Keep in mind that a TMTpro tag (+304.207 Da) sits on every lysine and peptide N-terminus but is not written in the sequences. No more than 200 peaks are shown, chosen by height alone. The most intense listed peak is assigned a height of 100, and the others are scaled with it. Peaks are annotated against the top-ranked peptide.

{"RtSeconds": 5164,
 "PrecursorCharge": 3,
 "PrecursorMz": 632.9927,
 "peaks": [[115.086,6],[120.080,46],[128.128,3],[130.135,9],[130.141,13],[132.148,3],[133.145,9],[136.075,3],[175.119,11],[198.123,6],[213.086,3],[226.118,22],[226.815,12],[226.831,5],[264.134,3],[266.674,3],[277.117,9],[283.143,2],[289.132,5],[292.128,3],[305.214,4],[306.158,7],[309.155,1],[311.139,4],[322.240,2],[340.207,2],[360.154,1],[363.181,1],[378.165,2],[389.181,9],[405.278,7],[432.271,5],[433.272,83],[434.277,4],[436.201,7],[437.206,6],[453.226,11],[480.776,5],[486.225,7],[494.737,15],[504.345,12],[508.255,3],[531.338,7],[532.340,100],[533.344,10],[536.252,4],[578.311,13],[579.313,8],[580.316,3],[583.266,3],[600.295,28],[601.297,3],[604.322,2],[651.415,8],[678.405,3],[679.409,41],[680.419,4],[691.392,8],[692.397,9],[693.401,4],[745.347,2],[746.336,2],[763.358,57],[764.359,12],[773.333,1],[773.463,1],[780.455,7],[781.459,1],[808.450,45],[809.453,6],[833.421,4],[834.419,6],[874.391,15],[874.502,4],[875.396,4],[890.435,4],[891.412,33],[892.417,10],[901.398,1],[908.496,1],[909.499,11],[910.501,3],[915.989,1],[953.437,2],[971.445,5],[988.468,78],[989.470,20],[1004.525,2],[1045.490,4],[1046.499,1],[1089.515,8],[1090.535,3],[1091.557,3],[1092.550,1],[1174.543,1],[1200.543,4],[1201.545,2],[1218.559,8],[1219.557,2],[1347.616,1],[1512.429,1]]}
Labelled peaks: y1 +R 175.119, y2 +M 306.158, y3 +F 453.226, y4 +F 600.295, y5 +Y 763.358, y6 +Q 891.412, y7 +P 988.468, y7++ 494.737, y8 +T 1089.515, y9 +E 1218.559, b1 +Q 433.272, b2 +V 532.340, b3 +F 679.409, b4 +E 808.450, b5 +T 909.499, y2-NH3 289.132, y3-NH3 436.201, y4-NH3 583.266, y5-NH3 746.336, y6-NH3 874.391, y7-NH3 971.445, y7-NH3++ 486.225, y8-H2O++ 536.252, y9-H2O 1200.543, y10-H2O 1347.616, a1 405.278, a2 504.345, a3 651.415, a4 780.455, int PQ-CO 198.123, int PQ 226.118, int QY-CO 264.134, int FE 277.117, int YF-CO 283.143, int QY 292.128, int YF 311.139, int FET-H2O 360.154, int FET 378.165, int PQY 389.181, imm F 120.080, imm Y 136.075, whole tag 305.214, reporter 128.128, reporter 130.135, reporter 130.141, reporter 132.148, reporter 133.145, b1 M+1 434.277, b2 M+1 533.344, y4 M+1 601.297, y5 M+1 764.359, a4 M+1 781.459, b4 M+1 809.453, y6-NH3 M+1 875.396, y6 M+1 892.417, b5 M+1 910.501, y7 M+1 989.470, y9-H2O M+1 1201.545, y9 M+1 1219.557
First choice: QVFETPQYFFMR
How sure: firm
Alternatives: none
Modifications: only the fixed ones
Elemental formula: C84[13C]7H130N18[15N]2O22S
Share of listed intensity explained: 84%
Protein: Ribonucleoside-diphosphate reductase (nrdA, Q6MLM3)
Species: Bdellovibrio bacteriovorus
Residues whose order the peaks leave open: none
Probable co-eluting peptide: SADLISIGPMLQGMR [z=3] - y3 363.181, b3 578.311, y5 604.322, b4 691.392

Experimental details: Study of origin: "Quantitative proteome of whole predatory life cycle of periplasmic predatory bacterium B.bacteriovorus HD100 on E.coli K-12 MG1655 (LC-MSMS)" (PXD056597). The sample was taken from Bdellovibrio bacteriovorus HD100. The sample: strain: HD100 and K-12 MG1655; material: cell pellet; genotype: wild type; medium: Ca/HEPES buffer. The peptides result from digestion with trypsin. Instrument used: Orbitrap Fusion Lumos.